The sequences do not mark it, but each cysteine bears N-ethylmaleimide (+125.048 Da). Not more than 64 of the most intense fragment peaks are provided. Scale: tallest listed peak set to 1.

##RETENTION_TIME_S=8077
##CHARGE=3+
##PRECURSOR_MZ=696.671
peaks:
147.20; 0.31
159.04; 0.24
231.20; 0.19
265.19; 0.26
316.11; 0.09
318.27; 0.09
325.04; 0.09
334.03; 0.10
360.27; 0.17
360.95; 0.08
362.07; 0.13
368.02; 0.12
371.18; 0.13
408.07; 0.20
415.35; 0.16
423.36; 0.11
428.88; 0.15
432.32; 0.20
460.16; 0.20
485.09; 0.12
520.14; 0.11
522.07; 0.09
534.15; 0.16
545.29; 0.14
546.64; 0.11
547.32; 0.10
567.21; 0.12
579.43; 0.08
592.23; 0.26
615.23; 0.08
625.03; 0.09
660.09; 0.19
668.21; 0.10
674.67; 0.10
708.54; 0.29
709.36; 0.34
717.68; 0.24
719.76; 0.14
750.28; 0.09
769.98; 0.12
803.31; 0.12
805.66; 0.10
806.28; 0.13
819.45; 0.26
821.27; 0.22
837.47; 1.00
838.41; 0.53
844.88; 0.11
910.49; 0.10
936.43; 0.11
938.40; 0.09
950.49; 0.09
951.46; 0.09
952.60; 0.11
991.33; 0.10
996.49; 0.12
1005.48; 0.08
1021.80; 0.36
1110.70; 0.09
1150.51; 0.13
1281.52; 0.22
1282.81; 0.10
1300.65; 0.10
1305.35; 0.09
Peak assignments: y7+ (837.47), y7+ M+1 (838.41), y9+ (1021.80), y1+ (147.20), y6+ (708.54), y7-H2O+ (819.45), y11+ (1281.52), y4+ (432.32), y4-NH3+ (415.35), b9++ (534.15), y5+ (545.29), y10+ (1150.51), a8+ (910.49), y16++ (951.46), b8+ (938.40), y8+ (950.49)
First choice: ADISSWFMEAIEYIDAVK (confidence 0.99)
Elemental formula: C96H142N20O30S
Calculated mass: 2086.9921 Da
Intensity explained: 39%
Observed mass: 2086.991 Da

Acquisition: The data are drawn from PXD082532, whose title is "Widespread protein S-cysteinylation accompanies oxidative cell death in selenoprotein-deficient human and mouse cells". Organisms in this study: Homo sapiens and Mus musculus. Sample conditions: extract: in-gel tryptic digest. Cleavage enzyme: trypsin. MS2 spectra: HCD, acquired on Orbitrap Fusion Lumos. Expect fragment mass errors of up to 0.5 m/z.